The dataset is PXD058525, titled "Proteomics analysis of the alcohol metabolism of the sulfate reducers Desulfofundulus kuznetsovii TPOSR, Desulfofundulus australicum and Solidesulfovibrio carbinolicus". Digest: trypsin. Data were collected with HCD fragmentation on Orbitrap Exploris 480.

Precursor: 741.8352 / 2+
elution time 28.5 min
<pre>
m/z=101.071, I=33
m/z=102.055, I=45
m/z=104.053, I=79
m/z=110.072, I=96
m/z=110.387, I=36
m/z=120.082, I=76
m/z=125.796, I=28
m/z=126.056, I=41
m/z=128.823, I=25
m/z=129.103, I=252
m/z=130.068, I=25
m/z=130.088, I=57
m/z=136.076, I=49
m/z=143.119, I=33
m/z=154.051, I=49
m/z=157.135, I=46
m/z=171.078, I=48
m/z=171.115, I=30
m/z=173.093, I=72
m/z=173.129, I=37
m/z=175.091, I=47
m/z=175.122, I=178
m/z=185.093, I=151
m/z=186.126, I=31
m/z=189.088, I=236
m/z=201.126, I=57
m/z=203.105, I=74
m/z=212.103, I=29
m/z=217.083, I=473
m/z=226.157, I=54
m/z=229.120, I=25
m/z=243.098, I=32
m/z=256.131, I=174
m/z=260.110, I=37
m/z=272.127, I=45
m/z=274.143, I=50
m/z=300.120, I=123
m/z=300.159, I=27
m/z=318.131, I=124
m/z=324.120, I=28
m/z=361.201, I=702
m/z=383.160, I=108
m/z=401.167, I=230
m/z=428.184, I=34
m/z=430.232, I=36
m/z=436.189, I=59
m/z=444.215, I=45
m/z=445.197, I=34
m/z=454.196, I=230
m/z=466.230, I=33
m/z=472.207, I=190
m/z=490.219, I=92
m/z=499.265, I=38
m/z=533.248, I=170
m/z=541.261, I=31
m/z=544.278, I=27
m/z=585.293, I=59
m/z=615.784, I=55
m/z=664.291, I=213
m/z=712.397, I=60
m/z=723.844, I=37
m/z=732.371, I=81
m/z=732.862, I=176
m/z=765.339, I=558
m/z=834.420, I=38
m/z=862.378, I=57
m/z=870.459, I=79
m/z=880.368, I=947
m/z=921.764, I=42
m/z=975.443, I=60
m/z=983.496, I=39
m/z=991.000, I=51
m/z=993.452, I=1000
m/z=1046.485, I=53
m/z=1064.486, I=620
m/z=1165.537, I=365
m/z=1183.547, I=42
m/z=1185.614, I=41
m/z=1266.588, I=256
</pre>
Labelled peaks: 993.45 y8, 880.37 y7, 361.20 y2, 1064.49 y9, 765.34 y6, 217.08 b2, 1165.54 y10, 1266.59 y11, 189.09 a2, 401.17 b4-H2O, 664.29 y5, 472.21 b5-H2O, 175.12 y1, 256.13 internal TTA-H2O, 533.25 y4, 185.09 internal TT-H2O, 318.13 b3, 300.12 b3-H2O, 490.22 b5, 104.05 imm M, 203.11 internal TT, 173.09 internal TA, 975.44 y8-H2O, 585.29 b6-H2O, 201.13 internal LD-CO, 1046.49 y9-H2O, 274.14 internal TTA, 102.06 imm E, 300.16 internal ALD, 229.12 internal LD
Interpretation: SETTALDTMGDWR (prob. 99%)
Precursor mass error: +6.9 ppm; Bond coverage: 10 of 12; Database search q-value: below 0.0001; Order not fixed by the main ion series: S1-E2, G10-D11